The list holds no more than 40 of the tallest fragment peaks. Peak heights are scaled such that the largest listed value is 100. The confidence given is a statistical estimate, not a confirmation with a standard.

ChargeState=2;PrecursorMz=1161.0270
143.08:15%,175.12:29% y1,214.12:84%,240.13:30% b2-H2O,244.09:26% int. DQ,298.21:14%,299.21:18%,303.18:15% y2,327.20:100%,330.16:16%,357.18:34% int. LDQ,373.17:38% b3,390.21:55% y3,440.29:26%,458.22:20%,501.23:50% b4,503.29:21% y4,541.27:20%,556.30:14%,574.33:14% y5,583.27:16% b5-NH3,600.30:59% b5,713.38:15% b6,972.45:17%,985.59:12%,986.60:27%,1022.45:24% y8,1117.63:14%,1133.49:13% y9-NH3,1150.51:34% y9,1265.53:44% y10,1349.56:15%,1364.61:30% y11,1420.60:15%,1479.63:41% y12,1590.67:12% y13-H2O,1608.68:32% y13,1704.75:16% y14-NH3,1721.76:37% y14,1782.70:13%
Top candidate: (carb)-TLDQVLEDVDQC(cam)C(cam)QALSQR [0.99]
Formula: C92H153N29O37S2 | Monoisotopic mass: 2320.0424 Da | Mass error: -1.3 ppm | Species: Homo sapiens | Precursor neutral mass: 2320.039 Da

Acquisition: Species sampled: Homo sapiens. Experimental condition: clinical group: histologically normal; time: adult; material: CD4+ T cells; extract: basic reversed-phase peptide fractionation; method: basic reversed-phase fractionation, LTQ Orbitrap Elite; fraction: 04. The peptides result from digestion with trypsin. Fragmentation used: HCD.